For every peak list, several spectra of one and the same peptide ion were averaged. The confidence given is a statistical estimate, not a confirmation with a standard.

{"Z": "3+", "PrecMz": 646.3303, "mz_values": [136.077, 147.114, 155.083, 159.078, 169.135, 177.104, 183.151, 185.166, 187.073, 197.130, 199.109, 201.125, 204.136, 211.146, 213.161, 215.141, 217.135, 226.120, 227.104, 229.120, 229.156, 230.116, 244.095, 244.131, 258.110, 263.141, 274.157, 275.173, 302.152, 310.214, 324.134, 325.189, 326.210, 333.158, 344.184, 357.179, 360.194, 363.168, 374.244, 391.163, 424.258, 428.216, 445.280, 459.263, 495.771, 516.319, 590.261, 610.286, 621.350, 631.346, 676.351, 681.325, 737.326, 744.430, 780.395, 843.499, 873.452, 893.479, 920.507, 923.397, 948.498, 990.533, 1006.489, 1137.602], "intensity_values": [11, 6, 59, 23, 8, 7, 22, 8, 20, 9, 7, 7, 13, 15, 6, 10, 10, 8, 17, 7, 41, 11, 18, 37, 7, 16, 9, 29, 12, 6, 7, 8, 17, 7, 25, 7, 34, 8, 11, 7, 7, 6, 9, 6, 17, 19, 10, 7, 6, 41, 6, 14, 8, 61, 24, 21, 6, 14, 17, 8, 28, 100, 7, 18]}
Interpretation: DAGFQAFADK(+43.01)VLDAAVAGK
Est. probability: 0.99
Calculated monoisotopic mass: 1935.9690 Da | Protein's organism: Escherichia coli | Order not fixed by the main ion series: D1-A2, Q5-A6, A8-D9
Labelled peaks: [(744.430, "y8"), (631.346, "y7"), (275.173, "y3"), (159.078, "a2"), (843.499, "y9"), (187.073, "b2"), (516.319, "y6"), (244.095, "b3"), (204.136, "y2"), (374.244, "y4"), (590.261, "b6"), (445.280, "y5"), (923.397, "b9"), (737.326, "b7"), (363.168, "a4"), (258.110, "internal-DAA"), (357.179, "internal-DAAV"), (391.163, "b4"), (333.158, "internal-GFQ"), (147.114, "y1")]

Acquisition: Species sampled: Escherichia coli. Precursor fragmentation: HCD.